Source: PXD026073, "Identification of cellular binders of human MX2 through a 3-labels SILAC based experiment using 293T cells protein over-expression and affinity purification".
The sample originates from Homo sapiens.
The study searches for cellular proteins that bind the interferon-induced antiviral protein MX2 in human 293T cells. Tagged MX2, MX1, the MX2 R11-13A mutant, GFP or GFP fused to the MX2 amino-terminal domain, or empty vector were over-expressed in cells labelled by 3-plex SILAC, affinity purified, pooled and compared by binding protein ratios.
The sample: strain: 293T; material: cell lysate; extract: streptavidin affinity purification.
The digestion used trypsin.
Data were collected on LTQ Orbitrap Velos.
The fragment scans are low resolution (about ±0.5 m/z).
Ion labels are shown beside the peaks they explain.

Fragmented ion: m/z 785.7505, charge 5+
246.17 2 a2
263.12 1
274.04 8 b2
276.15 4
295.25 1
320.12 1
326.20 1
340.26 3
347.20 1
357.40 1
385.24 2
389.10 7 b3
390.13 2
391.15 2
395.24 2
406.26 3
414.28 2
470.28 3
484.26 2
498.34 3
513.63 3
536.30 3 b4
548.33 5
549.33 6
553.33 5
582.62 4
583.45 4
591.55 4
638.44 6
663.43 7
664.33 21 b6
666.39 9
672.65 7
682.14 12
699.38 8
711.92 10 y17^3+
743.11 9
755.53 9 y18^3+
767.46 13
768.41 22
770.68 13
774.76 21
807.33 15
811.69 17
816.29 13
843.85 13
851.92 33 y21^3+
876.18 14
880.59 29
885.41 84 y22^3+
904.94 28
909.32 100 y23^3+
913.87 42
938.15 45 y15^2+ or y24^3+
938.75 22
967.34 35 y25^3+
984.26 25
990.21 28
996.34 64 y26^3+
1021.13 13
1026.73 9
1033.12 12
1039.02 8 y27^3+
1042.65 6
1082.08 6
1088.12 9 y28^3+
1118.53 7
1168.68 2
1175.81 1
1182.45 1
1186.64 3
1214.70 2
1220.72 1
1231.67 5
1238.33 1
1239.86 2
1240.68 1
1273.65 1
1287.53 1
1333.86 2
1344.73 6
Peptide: SWDFGAFQSSSATDSSMEEIFQHLM[+15.9949]AYHQEASKR - 0.50; else SWDFGAFQSSSATDSSM[+15.9949]EEIFQHLMAYHQEASKR - 0.45
The fragments leave the site open.
Source protein: Interferon-induced GTP-binding protein Mx1 (MX1, P20591) | Location: 558-591